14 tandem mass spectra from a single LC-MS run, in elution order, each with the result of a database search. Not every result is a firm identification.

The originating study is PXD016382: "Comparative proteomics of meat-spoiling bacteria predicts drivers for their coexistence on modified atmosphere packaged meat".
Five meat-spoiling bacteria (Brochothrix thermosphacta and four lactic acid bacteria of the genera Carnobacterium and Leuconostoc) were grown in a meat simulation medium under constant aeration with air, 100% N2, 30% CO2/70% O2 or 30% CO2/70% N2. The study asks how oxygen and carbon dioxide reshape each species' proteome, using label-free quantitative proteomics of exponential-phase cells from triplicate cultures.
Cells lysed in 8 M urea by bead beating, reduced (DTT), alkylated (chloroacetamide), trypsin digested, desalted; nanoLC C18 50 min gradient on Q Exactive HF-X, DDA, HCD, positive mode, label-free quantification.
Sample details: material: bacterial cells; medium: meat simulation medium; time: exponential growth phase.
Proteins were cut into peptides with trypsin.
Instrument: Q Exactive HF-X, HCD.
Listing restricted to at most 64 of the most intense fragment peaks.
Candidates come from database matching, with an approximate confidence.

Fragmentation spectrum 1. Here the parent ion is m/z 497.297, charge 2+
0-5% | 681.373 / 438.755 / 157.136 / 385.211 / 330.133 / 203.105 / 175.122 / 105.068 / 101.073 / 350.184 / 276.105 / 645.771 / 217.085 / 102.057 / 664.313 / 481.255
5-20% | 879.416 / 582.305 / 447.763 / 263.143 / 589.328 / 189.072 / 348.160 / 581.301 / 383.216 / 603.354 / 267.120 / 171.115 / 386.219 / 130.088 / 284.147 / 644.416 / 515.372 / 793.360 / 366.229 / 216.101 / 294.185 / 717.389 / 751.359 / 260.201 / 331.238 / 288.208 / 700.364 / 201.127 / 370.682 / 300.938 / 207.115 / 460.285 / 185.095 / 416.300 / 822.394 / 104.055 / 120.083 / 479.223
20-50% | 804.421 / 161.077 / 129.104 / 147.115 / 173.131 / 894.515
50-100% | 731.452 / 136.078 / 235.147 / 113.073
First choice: VYSEVLRK (very high, 99%)
Residues whose order the peaks leave open: L6-R7
Assigned peaks: 147.115 y1; 416.300 y3; 515.372 y4; 644.416 y5; 731.452 y6; 366.229 y6 2+; 894.515 y7; 447.763 y7 2+; 263.143 b2; 479.223 b4; 129.104 y1-H2O; 130.088 y1-NH3; 438.755 y7-H2O 2+; 235.147 a2; 217.085 internal SE; 102.057 E immonium; 136.078 Y immonium

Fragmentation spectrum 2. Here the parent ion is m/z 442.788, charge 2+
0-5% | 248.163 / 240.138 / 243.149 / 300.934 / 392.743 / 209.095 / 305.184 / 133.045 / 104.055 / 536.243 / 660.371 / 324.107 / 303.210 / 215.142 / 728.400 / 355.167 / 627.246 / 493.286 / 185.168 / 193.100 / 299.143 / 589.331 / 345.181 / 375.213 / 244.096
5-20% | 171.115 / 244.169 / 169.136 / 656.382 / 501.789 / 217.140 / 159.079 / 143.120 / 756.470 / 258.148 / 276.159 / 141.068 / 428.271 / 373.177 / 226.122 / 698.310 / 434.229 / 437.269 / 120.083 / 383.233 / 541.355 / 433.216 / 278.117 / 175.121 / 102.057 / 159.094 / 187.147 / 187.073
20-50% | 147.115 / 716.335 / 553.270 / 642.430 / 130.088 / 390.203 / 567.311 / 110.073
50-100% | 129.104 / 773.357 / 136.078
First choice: KNPATLLK (high, 90%)
From protein: FAD-dependent oxidoreductase (RAK27_10375, A0AAW9JU63) | Residues whose order the peaks leave open: P3-L7
Assigned peaks: 147.115 y1; 642.430 y6; 756.470 y7; 243.149 b2; 130.088 y1-NH3; 226.122 b2-NH3

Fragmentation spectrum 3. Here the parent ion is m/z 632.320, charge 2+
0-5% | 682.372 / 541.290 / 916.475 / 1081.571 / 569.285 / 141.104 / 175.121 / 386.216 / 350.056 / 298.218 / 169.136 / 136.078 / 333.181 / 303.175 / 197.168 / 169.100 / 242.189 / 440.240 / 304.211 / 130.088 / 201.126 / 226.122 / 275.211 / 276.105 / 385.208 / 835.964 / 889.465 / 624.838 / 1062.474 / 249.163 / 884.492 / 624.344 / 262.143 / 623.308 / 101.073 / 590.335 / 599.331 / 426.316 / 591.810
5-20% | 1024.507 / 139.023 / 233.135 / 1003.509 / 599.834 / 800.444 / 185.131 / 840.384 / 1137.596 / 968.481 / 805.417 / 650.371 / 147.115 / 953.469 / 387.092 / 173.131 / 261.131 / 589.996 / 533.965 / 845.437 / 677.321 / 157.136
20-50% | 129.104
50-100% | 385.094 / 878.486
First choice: M(ox)LSAYIEHQR (high, 90%)
From protein: DNA topoisomerase 4 subunit A (parC, A0AAW9JUK9) | Residues whose order the peaks leave open: M1-L2, H8-Q9
Assigned peaks: 175.121 y1; 440.240 y3; 569.285 y4; 682.372 y5; 845.437 y6; 916.475 y7; 1003.509 y8; 261.131 b2; 333.181 y5-NH3 2+; 233.135 a2; 623.308 precursor-H2O 2+; 101.073 Q immonium; 136.078 Y immonium

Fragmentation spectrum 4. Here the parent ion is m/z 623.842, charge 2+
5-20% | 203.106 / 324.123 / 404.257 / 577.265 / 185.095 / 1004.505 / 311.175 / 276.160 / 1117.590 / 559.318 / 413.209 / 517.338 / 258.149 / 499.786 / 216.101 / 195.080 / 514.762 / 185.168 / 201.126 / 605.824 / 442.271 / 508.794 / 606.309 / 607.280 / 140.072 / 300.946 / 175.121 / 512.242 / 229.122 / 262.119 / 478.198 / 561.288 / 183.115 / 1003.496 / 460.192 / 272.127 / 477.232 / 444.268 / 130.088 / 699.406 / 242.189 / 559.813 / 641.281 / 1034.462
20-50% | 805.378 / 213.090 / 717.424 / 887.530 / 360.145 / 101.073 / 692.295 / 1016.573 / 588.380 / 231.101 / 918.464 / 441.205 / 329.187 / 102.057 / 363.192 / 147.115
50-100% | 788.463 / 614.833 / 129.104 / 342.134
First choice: ETEVAEALKEK (very high, 99%)
Residues whose order the peaks leave open: none
Assigned peaks: 147.115 y1; 276.160 y2; 404.257 y3; 517.338 y4; 588.380 y5; 717.424 y6; 788.463 y7; 887.530 y8; 444.268 y8 2+; 1016.573 y9; 508.794 y9 2+; 559.318 y10 2+; 231.101 b2; 360.145 b3; 129.104 y1-H2O; 130.088 y1-NH3; 258.149 y2-H2O; 699.406 y6-H2O; 499.786 y9-H2O 2+; 213.090 b2-H2O; 342.134 b3-H2O; 441.205 b4-H2O; 512.242 b5-H2O; 641.281 b6-H2O; 102.057 a1; 203.106 a2; 614.833 precursor-H2O 2+; 229.122 internal EV; 242.189 internal LK; 272.127 internal AEA
Apparently also in the isolation window: LSQIIDSNNDK, charge 2, m/z 623.82; its peaks: 201.126 b2; 329.187 b3; 442.271 b4; 577.265 y5; 692.295 y6; 805.378 y7; 918.464 y8

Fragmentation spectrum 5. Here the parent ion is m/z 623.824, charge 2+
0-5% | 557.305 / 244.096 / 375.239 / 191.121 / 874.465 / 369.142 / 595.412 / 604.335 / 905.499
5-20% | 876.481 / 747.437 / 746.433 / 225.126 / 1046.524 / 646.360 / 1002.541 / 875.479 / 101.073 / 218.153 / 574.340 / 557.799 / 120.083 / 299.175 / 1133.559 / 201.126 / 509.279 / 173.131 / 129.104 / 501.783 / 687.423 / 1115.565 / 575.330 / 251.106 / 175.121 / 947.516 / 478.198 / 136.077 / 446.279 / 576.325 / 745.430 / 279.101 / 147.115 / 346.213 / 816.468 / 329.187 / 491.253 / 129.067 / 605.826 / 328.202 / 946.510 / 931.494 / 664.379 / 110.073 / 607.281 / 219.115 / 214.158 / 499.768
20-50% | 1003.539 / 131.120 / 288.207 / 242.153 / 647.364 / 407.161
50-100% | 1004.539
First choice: LSDDELQATVR (high, 90%)
From protein: P-type Ca(2+) transporter (RAK27_10115, A0AAW9JZU6) | Residues whose order the peaks leave open: T9-V10
Assigned peaks: 175.121 y1; 375.239 y3; 446.279 y4; 574.340 y5; 687.423 y6; 816.468 y7; 931.494 y8; 1046.524 y9; 1133.559 y10; 201.126 b2; 173.131 a2; 101.073 Q immonium
Apparently also in the isolation window: LQGAEVAATDLR, charge 2, m/z 622.35; its peaks: 242.153 b2; 288.207 y2; 299.175 b3; 646.360 y6; 745.430 y7; 1002.541 y10

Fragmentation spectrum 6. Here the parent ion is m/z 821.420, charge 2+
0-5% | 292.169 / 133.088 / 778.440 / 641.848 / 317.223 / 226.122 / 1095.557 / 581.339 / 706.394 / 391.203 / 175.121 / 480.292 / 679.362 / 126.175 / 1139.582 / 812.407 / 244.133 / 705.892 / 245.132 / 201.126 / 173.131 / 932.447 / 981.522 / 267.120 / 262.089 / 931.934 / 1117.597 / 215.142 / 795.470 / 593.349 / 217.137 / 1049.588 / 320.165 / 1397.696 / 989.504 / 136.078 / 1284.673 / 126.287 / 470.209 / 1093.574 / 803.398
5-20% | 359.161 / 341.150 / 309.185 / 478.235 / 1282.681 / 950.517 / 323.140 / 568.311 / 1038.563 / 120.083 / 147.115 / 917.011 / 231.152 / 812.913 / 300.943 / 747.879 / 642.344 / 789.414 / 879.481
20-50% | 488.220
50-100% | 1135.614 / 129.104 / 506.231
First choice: FPNM(ox)SVATVYNNLR (high, 90%)
Residues whose order the peaks leave open: N3-S5, T8-V9, Y10-L13
Assigned peaks: 175.121 y1; 679.362 y5; 879.481 y7; 950.517 y8; 1049.588 y9; 1397.696 y12; 747.879 y13 2+; 245.132 b2; 217.137 a2; 789.414 precursor-CH4SO 2+; 812.407 precursor-H2O 2+; 120.083 F immonium; 136.078 Y immonium; 812.913 precursor-H2O 2+ 13C

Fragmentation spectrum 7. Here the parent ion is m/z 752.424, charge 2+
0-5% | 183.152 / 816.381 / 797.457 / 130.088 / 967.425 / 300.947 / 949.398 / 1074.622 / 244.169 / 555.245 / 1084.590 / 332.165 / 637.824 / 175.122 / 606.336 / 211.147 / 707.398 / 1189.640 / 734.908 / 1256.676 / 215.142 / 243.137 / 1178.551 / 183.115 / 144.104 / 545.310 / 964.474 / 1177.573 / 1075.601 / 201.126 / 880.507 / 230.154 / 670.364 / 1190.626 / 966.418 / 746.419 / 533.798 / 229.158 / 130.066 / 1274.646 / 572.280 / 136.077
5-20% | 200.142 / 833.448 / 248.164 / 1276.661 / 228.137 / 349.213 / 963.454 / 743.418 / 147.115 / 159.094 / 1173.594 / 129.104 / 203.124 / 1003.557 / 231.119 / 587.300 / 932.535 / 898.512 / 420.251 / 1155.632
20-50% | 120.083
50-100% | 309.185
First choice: ARVEEVLTWATTK (very high, 99%)
From protein: Iron chaperone (RAK27_13190, A0AAW9K781) | Residues whose order the peaks leave open: A1-L7
Assigned peaks: 147.115 y1; 248.164 y2; 349.213 y3; 420.251 y4; 606.336 y5; 797.457 b7; 898.512 b8; 1084.590 b9; 1155.632 b10; 1256.676 b11; 129.104 y1-H2O; 130.088 y1-NH3; 230.154 y2-H2O; 880.507 b8-H2O; 533.798 b9-H2O 2+; 670.364 b12-H2O 2+; 743.418 precursor-H2O 2+; 159.094 W immonium
Apparently also in the isolation window: NLSDAAVSTVEIER, charge 2, m/z 752.40; its peaks: 175.122 y1; 228.137 b2; 746.419 y6; 833.448 y7; 1003.557 y9; 1276.661 y12

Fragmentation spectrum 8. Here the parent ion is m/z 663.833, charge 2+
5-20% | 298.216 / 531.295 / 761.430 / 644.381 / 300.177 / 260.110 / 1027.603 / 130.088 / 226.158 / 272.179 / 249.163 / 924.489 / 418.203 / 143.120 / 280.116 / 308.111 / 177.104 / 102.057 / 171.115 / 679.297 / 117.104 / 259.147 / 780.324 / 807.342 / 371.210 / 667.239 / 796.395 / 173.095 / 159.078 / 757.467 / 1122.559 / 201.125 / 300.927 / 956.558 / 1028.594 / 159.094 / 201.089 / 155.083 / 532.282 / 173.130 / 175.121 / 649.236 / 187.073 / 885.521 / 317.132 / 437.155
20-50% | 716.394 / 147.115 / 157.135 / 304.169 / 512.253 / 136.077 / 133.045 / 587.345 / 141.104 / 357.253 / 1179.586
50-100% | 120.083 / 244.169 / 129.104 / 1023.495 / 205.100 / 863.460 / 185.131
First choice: FGVC(cam)FETELPK (very high, 99%)
From protein: pyridoxal kinase (RAK27_01480, A0AAW9JLA6) | Residues whose order the peaks leave open: T7-E8
Assigned peaks: 147.115 y1; 244.169 y2; 357.253 y3; 587.345 y5; 716.394 y6; 863.460 y7; 1023.495 y8; 512.253 y8 2+; 1122.559 y9; 1179.586 y10; 205.100 b2; 304.169 b3; 129.104 y1-H2O; 130.088 y1-NH3; 226.158 y2-H2O; 177.104 a2; 260.110 internal VC(cam); 280.116 internal C(cam)F-CO; 308.111 internal C(cam)F; 317.132 internal GVC(cam); 437.155 internal C(cam)FE; 102.057 E immonium; 120.083 F immonium; 133.045 C(cam) immonium

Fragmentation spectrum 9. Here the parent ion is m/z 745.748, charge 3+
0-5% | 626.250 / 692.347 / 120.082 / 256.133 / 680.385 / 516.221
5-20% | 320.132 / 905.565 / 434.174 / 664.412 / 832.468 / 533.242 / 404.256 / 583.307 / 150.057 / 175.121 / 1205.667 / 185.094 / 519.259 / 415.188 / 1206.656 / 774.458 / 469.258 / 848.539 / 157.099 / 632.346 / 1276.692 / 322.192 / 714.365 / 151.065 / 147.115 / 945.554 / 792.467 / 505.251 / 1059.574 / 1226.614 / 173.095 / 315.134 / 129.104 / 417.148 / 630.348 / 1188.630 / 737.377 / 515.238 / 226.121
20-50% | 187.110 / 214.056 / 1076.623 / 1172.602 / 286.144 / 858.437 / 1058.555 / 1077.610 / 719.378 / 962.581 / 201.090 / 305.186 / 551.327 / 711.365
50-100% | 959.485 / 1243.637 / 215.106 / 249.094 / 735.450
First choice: IEHLVSLPQGSELLSITQDR (high, 90%)
From protein: N5-carboxyaminoimidazole ribonucleotide synthase (purK, A0AAW9K4F7) | Residues whose order the peaks leave open: I1-L7, P8-E12, T17-D19
Assigned peaks: 175.121 y1; 519.259 y4; 632.346 y5; 719.378 y6; 832.468 y7; 945.554 y8; 792.467 b7; 774.458 b7-H2O
Apparently also in the isolation window: TM(ox)ANVTFQNFFR, charge 2, m/z 746.37; its peaks: 249.094 b2; 320.132 b3; 322.192 y2; 434.174 b4; 533.242 b5; 583.307 y4; 711.365 y5; 858.437 y6; 959.485 y7; 1058.555 y8; 1172.602 y9; 1243.637 y10

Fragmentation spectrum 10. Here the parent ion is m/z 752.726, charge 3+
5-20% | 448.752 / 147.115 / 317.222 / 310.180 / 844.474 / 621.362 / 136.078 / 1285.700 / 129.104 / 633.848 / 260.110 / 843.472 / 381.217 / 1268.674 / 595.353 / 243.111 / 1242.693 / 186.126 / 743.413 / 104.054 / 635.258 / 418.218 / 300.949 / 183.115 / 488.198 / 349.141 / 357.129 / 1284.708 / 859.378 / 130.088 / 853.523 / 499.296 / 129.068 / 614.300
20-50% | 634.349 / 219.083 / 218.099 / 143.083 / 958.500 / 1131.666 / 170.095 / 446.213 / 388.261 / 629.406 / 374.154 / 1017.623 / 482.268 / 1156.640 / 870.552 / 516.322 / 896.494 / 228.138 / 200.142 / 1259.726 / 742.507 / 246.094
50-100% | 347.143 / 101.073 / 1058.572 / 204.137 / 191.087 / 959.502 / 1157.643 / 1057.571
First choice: M(ox)EGVHNLTSLYVPPLALDDR (low, 60%)
Assigned peaks: 896.494 y8; 448.752 y8 2+; 104.054 M immonium; 136.078 Y immonium

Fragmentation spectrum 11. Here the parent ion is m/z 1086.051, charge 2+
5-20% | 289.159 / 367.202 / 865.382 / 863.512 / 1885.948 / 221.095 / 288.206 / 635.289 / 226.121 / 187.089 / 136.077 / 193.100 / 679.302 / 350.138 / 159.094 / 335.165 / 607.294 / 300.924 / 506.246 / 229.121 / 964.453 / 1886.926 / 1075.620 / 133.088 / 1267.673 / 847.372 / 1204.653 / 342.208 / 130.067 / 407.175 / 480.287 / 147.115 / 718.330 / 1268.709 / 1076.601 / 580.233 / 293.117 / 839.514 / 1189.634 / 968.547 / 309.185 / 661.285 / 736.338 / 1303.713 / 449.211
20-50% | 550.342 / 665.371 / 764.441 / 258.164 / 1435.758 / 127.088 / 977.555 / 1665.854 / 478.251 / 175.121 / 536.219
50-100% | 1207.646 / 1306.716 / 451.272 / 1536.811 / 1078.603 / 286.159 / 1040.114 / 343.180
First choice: VWGYETEVETNVVDVYIR (very high, 99%)
Residues whose order the peaks leave open: V1-W2
Assigned peaks: 175.121 y1; 288.206 y2; 451.272 y3; 550.342 y4; 665.371 y5; 764.441 y6; 863.512 y7; 977.555 y8; 1078.603 y9; 1207.646 y10; 1306.716 y11; 1435.758 y12; 1536.811 y13; 1665.854 y14; 1885.948 y16; 286.159 b2; 343.180 b3; 506.246 b4; 635.289 b5; 736.338 b6; 865.382 b7; 964.453 b8; 1189.634 y10-H2O; 718.330 b6-H2O; 847.372 b7-H2O; 258.164 a2; 478.251 a4; 607.294 a5; 193.100 internal GY-CO; 221.095 internal GY; 229.121 internal EV; 293.117 internal YE; 350.138 internal GYE; 407.175 internal WGY; 536.219 internal WGYE; 136.077 Y immonium; 159.094 W immonium

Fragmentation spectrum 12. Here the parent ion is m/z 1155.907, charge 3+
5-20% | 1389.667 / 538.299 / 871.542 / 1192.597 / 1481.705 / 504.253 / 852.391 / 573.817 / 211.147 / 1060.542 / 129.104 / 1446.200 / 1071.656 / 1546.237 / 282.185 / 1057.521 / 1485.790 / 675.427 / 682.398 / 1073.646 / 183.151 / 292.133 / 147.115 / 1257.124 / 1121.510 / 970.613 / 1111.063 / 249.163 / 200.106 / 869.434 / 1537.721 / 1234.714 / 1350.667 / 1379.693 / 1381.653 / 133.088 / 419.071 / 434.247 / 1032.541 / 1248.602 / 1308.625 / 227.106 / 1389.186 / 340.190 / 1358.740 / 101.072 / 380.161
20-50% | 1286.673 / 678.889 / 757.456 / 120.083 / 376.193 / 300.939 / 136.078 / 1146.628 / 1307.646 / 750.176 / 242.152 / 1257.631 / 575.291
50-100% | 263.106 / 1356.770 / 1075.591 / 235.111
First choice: DFIQANYTEYTGDDSFLEPIAPSTDKLWTK (high, 90%)
Residues whose order the peaks leave open: D1-F2, G12-E18, P19-I20, P22-D25, K26-L27, W28-T29
Assigned peaks: 147.115 y1; 434.247 y3; 675.427 y5; 1075.591 y9; 538.299 y9 2+; 1146.628 y10; 573.817 y10 2+; 1356.770 y12; 678.889 y12 2+; 1060.542 y19 2+; 1111.063 y20 2+; 1192.597 y21 2+; 1257.124 y22 2+; 1307.646 y23 2+; 1389.186 y24 2+; 1446.200 y25 2+; 1481.705 y26 2+; 263.106 b2; 376.193 b3; 504.253 b4; 575.291 b5; 852.391 b7; 129.104 y1-H2O; 1248.602 y22-NH3 2+; 235.111 a2; 183.151 internal PI-CO; 200.106 internal QA; 211.147 internal PI; 227.106 internal EP; 242.152 internal IQ; 282.185 internal PIA; 340.190 internal LEP; 101.072 Q immonium; 120.083 F immonium; 136.078 Y immonium; 1257.631 y22 2+ 13C

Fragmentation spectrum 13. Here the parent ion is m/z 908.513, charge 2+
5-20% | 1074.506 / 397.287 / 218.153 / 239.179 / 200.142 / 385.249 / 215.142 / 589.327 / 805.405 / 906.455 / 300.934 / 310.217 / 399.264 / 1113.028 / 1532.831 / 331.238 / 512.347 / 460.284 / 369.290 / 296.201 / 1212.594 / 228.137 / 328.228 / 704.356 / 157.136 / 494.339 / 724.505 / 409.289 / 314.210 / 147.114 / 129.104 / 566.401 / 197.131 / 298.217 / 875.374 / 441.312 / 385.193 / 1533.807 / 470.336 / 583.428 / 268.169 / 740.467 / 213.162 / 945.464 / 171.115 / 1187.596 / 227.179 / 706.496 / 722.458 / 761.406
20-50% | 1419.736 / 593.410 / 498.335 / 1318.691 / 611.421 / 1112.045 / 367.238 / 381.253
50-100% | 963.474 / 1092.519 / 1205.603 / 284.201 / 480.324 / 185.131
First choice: IAVLTLIEGTTDEEIAK (very high, 99%)
From protein: Elongation factor Ts (tsf, A0AAW9JZS4) | Residues whose order the peaks leave open: I1-A2
Assigned peaks: 147.114 y1; 218.153 y2; 331.238 y3; 460.284 y4; 589.327 y5; 704.356 y6; 805.405 y7; 906.455 y8; 963.474 y9; 1092.519 y10; 1205.603 y11; 1318.691 y12; 1419.736 y13; 1532.831 y14; 185.131 b2; 284.201 b3; 397.287 b4; 498.335 b5; 611.421 b6; 724.505 b7; 129.104 y1-H2O; 200.142 y2-H2O; 314.210 y3-NH3; 945.464 y9-H2O; 1074.506 y10-H2O; 1187.596 y11-H2O; 480.324 b5-H2O; 593.410 b6-H2O; 706.496 b7-H2O; 157.136 a2; 369.290 a4; 470.336 a5; 583.428 a6; 171.115 internal AV; 197.131 internal LT-H2O; 213.162 internal VL; 215.142 internal LT; 227.179 internal LI; 310.217 internal LTL-H2O; 328.228 internal LTL; 385.249 internal AVLT; 441.312 internal LTLI

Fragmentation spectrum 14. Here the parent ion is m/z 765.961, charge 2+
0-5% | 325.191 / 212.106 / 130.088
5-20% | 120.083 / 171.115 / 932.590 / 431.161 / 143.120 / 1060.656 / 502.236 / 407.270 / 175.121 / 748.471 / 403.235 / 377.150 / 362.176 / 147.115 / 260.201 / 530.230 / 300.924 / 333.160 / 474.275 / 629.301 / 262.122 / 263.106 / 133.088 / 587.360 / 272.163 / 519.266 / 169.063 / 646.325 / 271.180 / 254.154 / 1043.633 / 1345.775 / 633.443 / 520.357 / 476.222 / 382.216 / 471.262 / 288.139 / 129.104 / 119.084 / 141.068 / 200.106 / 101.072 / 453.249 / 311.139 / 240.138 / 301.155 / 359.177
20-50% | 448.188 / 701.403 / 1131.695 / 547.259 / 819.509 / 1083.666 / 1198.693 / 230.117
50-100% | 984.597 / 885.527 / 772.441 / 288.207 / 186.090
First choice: GLTQAQLADLLFLK (very high, 99%)
From protein: Helix-turn-helix domain-containing protein (RAK27_09235, A0AAW9JYX8) | Residues whose order the peaks leave open: G1-L2
Assigned peaks: 147.115 y1; 260.201 y2; 407.270 y3; 520.357 y4; 633.443 y5; 748.471 y6; 819.509 y7; 932.590 y8; 1060.656 y9; 1131.695 y10; 171.115 b2; 272.163 b3; 471.262 b5; 129.104 y1-H2O; 130.088 y1-NH3; 1043.633 y9-NH3; 254.154 b3-H2O; 382.216 b4-H2O; 453.249 b5-H2O; 143.120 a2; 301.155 internal TQA; 101.072 Q immonium; 120.083 F immonium